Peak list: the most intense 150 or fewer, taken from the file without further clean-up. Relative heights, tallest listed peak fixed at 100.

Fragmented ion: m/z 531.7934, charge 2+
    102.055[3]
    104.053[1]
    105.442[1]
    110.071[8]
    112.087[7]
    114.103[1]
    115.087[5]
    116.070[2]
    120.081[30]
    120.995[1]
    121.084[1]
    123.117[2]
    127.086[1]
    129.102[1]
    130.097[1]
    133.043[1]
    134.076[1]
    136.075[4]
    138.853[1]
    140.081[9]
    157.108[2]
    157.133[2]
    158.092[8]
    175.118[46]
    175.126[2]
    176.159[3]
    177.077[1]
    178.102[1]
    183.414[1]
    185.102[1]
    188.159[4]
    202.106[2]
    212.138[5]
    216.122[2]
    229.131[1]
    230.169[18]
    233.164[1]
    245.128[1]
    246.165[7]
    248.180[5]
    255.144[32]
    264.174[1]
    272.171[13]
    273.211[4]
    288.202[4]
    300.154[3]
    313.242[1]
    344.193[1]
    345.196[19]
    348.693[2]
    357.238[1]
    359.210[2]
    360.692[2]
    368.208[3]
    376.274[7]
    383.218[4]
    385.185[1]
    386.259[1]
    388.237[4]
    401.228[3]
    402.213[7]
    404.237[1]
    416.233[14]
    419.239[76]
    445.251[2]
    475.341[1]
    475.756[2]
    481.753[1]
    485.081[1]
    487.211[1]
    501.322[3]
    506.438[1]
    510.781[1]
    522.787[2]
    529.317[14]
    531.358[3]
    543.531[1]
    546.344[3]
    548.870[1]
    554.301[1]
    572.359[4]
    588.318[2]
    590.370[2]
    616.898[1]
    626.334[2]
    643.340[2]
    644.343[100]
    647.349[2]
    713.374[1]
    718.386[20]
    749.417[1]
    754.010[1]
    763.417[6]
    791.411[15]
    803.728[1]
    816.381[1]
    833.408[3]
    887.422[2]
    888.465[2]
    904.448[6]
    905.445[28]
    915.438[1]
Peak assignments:
* 112.087 = Imm-R-NH3
* 120.081 = Imm-F
* 121.084 = Imm-F M+1
* 157.108 = y1-H2O
* 158.092 = y1-NH3
* 175.118 = y1
* 230.169 = tag ion
* 245.128 = FP internal
* 255.144 = y2-NH3
* 272.171 = y2
* 300.154 = ALD internal
* 345.196 = b1
* 388.237 = a2
* 401.228 = y3-H2O
* 402.213 = y3-NH3
* 416.233 = b2
* 419.239 = y3
* 501.322 = a3
* 522.787 = precursor-H2O++
* 529.317 = b3
* 626.334 = b4-H2O
* 644.343 = b4
* 647.349 = y5
* 718.386 = y6
* 763.417 = a5
* 791.411 = b5
* 888.465 = b6
Proposed sequence: (tmt)-DALDFPR (98%)
Modified residues: a TMT 6/10/11-plex tag on the N-terminus | Formula: C45[13C]4H76N11[15N]O14 | Cleavages seen: 6 of 6 | Protein match: Methyltransferase type 11 domain-containing protein (NEMVEDRAFT_v1g178601, A7RJ18) | Location: 64-70 | Species: Nematostella vectensis | Order not fixed by the main ion series: none

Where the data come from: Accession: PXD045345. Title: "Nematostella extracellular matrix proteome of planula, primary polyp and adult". The material is from Nematostella vectensis. The sample: material: decellularized mesoglea (extracellular matrix). Digestion was done with trypsin. MS used: Q Exactive.